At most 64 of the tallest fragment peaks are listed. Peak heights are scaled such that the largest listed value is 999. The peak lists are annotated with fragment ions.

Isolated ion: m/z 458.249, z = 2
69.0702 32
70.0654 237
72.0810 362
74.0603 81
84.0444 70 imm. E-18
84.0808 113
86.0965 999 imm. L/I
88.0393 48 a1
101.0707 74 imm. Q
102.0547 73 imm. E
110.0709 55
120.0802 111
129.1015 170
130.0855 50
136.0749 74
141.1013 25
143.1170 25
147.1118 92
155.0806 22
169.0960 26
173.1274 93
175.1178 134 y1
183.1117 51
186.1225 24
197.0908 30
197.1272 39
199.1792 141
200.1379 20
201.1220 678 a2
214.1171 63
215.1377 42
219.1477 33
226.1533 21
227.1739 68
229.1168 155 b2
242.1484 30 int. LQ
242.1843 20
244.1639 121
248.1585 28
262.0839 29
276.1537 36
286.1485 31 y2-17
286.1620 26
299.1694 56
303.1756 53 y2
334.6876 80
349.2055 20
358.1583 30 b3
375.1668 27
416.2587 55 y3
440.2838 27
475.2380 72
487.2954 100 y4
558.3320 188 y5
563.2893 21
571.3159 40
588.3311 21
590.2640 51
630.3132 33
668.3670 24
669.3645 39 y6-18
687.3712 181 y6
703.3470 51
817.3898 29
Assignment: DLEAALQR, 99%
Calculated monoisotopic mass: 914.4821 Da; Explained intensity: 50%; Cleavages seen: 6 of 7; Taxon: Sparus aurata; Neutral mass: 914.483 Da

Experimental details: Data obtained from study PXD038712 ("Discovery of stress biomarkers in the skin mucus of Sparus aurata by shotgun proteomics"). The sample was taken from Sparus aurata. Sample details: material: skin mucus; treatment: hypoxia. Protease for the digest: trypsin. The data come from Q Exactive.